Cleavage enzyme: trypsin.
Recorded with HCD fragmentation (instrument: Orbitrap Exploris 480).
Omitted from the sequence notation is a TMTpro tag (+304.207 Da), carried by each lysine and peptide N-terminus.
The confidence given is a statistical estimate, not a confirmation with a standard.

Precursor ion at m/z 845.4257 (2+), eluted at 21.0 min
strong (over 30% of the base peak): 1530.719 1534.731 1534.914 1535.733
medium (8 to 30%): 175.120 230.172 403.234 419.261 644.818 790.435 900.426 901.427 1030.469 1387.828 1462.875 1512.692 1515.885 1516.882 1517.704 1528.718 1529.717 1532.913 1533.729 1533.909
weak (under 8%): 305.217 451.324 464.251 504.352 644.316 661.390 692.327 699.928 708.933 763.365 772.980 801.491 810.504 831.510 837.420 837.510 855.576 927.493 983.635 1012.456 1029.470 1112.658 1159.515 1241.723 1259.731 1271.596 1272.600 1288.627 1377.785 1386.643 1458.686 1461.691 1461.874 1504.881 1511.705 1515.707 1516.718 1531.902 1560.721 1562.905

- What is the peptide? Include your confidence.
  NIEEHASSDVER
Chance of being right: 0.99

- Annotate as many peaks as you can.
  175.120 -> y1 | 403.234 -> y3 | 692.327 -> y6 | 763.365 -> y7 | 900.426 -> y8 | 1029.470 -> y9 | 1271.596 -> y11 | 419.261 -> b1 | 661.390 -> b3 | 790.435 -> b4 | 927.493 -> b5 | 644.316 -> b9^2 | 504.352 -> a2 | 305.217 -> intact tag

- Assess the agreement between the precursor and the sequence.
  The error is +4.6 ppm, given a calculated m/z of 845.4218.